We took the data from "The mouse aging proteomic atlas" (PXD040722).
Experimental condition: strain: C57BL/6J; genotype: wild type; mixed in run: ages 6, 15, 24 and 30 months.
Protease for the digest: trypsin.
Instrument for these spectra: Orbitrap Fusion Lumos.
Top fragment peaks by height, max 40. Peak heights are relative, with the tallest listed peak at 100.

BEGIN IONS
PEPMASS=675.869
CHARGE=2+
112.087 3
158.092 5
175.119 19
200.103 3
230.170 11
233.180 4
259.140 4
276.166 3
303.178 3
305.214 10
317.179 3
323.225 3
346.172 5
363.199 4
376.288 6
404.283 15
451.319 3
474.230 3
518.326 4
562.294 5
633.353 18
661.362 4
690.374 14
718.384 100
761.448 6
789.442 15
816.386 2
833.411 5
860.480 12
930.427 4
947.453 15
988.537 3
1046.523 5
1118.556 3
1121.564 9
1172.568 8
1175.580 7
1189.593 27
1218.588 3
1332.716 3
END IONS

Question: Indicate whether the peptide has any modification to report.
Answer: Yes, the peptide has a TMTpro tag on the N-terminus.

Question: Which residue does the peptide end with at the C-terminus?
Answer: Arginine (R)

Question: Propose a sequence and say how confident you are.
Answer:
1. [+304.2071]-VNDGVAQSTR (very strong, 99%)

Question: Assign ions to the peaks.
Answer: 175.119 [y1+] | 276.166 [y2+] | 363.199 [y3+] | 562.294 [y5+] | 661.362 [y6+] | 718.384 [y7+] | 833.411 [y8+] | 947.453 [y9+] | 474.230 [y9++] | 404.283 [b1+] | 518.326 [b2+] | 633.353 [b3+] | 690.374 [b4+] | 789.442 [b5+] | 860.480 [b6+] | 988.537 [b7+] | 158.092 [y1-NH3+] | 259.140 [y2-NH3+] | 346.172 [y3-NH3+] | 816.386 [y8-NH3+] | 930.427 [y9-NH3+] | 376.288 [a1+] | 761.448 [a5+] | 200.103 [int(AQ)] | 112.087 [R-NH3 immonium] | 305.214 [whole tag]